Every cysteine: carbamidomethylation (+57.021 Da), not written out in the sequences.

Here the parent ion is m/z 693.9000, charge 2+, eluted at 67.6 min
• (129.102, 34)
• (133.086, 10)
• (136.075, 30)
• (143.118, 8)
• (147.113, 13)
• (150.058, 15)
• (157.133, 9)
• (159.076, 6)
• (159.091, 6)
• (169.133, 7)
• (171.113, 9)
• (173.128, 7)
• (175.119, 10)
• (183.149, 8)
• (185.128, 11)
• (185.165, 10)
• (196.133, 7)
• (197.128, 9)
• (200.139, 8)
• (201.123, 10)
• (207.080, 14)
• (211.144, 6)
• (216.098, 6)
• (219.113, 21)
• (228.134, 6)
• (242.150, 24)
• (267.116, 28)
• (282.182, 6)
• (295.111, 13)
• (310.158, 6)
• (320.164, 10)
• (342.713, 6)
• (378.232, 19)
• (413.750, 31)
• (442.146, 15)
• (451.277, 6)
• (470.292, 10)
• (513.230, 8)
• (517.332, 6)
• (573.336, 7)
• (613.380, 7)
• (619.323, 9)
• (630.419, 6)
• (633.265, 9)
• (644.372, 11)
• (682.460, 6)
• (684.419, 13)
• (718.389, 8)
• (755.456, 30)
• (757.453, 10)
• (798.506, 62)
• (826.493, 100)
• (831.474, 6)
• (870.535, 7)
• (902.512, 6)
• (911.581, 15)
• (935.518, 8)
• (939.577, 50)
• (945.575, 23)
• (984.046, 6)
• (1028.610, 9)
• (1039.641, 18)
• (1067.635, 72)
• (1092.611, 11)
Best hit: RPFVIAAALQLGM
Confidence: 99%
Modified residues: none | Molecular formula: C64H107N17O15S | Share of listed intensity explained: 42% | Bond coverage: 8 of 12 | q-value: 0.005 | Residues the ladder does not order: R1-I5
Fragment annotation:
y1: 150.058
y2: 207.080
y3: 320.164
b5: 613.380
b6: 684.419
b6++: 342.713
b7: 755.456
b7++: 378.232
b8: 826.493
b8++: 413.750
b9: 939.577
b9++: 470.292
b10: 1067.635
a9: 911.581
a10: 1039.641

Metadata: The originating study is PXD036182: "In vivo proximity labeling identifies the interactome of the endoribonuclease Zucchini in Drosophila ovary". Material from Drosophila melanogaster was analysed. Conditions of this sample: material: ovary; genotype: transgenic Zucchini-TurboID; treatment: bait: Zucchini-TurboID; extract: streptavidin-enriched biotinylated peptides. Proteins were subjected to digestion with trypsin. Fragmentation: HCD; instrument: Orbitrap Eclipse.